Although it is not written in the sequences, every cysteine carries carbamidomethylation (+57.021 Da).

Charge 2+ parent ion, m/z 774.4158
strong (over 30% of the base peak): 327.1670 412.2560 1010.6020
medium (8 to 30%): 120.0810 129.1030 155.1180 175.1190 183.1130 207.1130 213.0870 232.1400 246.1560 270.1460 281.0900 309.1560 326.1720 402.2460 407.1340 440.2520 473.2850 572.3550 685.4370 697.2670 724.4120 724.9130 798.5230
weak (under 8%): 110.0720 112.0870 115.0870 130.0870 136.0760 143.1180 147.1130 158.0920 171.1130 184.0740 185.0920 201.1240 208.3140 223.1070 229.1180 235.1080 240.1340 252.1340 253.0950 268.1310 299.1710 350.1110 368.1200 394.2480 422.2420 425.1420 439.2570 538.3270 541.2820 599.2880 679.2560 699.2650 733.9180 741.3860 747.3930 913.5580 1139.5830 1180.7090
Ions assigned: 175.12 = y1 | 232.14 = y2 | 402.25 = y4 | 473.29 = y5 | 572.36 = y6 | 685.44 = y7 | 798.52 = y8 | 913.56 = y9 | 1010.60 = y10 | 1180.71 = y12 | 281.09 = b2 | 368.12 = b3 | 425.14 = b4 | 158.09 = y1-NH3 | 183.11 = b2-H3PO4 | 270.15 = b3-H3PO4 | 350.11 = b3-H2O | 327.17 = b4-H3PO4 | 407.13 = b4-H2O | 440.25 = b5-H3PO4 | 253.10 = a2 | 143.12 = internal-GL-CO | 171.11 = internal-GL | 185.09 = internal-PD-CO | 201.12 = internal-LS | 213.09 = internal-PD | 229.12 = internal-DI | 299.17 = internal-AGIG | 326.17 = internal-LPD | 439.26 = internal-LPDI | 538.33 = internal-PDILV | 112.09 = immonium R-NH3
Peptide: S[Phospho]LSGLPDILVAGIGR - 85%; else SLS[Phospho]GLPDILVAGIGR - 15%
Same sequence; the site is what is uncertain.
Modifications: phosphorylation on S1
Elemental formula: C65H115N18O23P
Calculated monoisotopic mass: 1546.8120 Da
Error: +3.3 ppm
Intensity explained: 60%
Cleavages seen: 12 of 14
From protein: Uncharacterized protein (NCU07398, Q7S1L6)
Location: 379-393
Species: Neurospora crassa

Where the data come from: The specimen is from Neurospora crassa. The sample: strain: FGSC 2489; genotype: wild type; medium: Vogel's salts, pre-grown on 2% sucrose; treatment: glucomannodextrins; dose: 2 mM; time: 2 minute; extract: IMAC phosphopeptide enrichment. Proteolysis was carried out with trypsin. For these measurements the instrument was Q Exactive.